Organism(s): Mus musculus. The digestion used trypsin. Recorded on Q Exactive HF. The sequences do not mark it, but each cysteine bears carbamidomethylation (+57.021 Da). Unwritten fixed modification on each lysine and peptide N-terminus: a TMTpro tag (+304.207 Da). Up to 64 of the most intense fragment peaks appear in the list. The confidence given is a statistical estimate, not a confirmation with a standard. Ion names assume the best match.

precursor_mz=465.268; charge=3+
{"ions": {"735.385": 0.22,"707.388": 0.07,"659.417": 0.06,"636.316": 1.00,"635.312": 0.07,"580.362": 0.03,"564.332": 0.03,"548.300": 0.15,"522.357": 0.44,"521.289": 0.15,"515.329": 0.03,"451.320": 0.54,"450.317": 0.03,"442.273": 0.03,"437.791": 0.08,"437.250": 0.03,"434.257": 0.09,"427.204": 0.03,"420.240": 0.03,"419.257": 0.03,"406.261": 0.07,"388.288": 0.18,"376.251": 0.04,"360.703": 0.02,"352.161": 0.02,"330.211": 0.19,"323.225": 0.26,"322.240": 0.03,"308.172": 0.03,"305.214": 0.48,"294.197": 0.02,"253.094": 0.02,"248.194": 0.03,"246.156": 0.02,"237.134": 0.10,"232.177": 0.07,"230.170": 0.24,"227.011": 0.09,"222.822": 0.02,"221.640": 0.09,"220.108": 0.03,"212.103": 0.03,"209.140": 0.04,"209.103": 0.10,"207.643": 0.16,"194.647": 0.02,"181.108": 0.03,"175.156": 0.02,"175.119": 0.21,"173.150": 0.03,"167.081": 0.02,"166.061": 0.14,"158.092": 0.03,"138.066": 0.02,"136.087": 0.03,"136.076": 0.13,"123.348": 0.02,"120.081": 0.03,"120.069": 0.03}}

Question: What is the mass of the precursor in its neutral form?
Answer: 1392.782 Da [(m/z − 1.00728) × 3].

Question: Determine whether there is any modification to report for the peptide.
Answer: No, none to report.

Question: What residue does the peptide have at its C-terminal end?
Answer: Lysine, K.

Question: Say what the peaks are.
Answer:
| m/z | ion |
|---|---|
| 181.108 | HA-CO internal |
| 209.103 | HA internal |
| 209.140 | VH-CO internal |
| 237.134 | VH internal |
| 305.214 | cleaved tag |
| 308.172 | VHA internal |
| 330.211 | y3++ |
| 352.161 | DVH internal |
| 406.261 | b1 |
| 451.320 | y1 |
| 521.289 | b2 |
| 522.357 | y2 |
| 636.316 | b3 |
| 659.417 | y3 |
| 707.388 | a4 |
| 735.385 | b4 |

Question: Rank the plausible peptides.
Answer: TDDVHAK - near certain

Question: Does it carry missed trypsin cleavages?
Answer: No missed cleavages.

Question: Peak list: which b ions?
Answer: b1, b2, b3 and b4.